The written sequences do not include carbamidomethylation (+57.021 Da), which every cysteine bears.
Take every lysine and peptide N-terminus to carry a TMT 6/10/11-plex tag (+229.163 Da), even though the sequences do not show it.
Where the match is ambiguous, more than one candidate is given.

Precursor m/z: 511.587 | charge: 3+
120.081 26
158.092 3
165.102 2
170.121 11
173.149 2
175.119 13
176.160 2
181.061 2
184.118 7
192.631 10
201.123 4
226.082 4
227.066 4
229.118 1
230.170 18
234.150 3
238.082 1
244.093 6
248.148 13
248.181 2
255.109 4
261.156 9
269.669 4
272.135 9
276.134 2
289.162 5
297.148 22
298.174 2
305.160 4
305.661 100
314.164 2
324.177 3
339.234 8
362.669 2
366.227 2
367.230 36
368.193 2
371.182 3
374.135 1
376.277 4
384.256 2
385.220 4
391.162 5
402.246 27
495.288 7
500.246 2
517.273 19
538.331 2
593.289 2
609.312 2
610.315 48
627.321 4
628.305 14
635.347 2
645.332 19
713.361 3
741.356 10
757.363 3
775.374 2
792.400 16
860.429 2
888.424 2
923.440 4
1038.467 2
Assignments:
175.119 → y1 +R
289.162 → y2 +N
402.246 → y3 +L
517.273 → y4 +D
645.332 → y5 +Q
792.400 → y6 +F
923.440 → y7 +M
1038.467 → y8 +D
367.230 → b1 +H
184.118 → b1++
495.288 → b2 +Q
248.148 → b2++
610.315 → b3 +D
305.661 → b3++
741.356 → b4 +M
371.182 → b4++
888.424 → b5 +F
158.092 → y1-NH3
272.135 → y2-NH3
385.220 → y3-NH3
500.246 → y4-NH3
627.321 → y5-H2O
628.305 → y5-NH3
314.164 → y5-H2O++
775.374 → y6-NH3
593.289 → b3-NH3
297.148 → b3-NH3++
362.669 → b4-NH3++
339.234 → a1
713.361 → a4
860.429 → a5
201.123 → internal DL-CO
229.118 → internal DL
244.093 → internal QD
276.134 → internal FQ
391.162 → internal FQD
120.081 → Imm-F
230.170 → cleaved tag
Best match: HQDMFQDLNR
Reliability: almost certain
Bond coverage: 9 of 9
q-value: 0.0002
Source protein: Adhesion G protein-coupled receptor B1 (Adgrb1, C0HL12)
Species: Rattus norvegicus
Precursor neutral mass: 1531.739 Da
Stretches of unproven order: none

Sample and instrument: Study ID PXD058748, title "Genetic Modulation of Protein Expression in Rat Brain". The specimen is from Rattus norvegicus. Whole brain lysed in urea, Lys-C and trypsin digestion, 11-plex or 16-plex TMT labelling, offline basic reversed-phase fractionation, acidic LC-MS/MS on Orbitrap Fusion. The sample: material: whole brain. Enzyme used for proteolysis: trypsin. The measurements used Orbitrap Fusion as the mass spectrometer and HCD for fragmentation.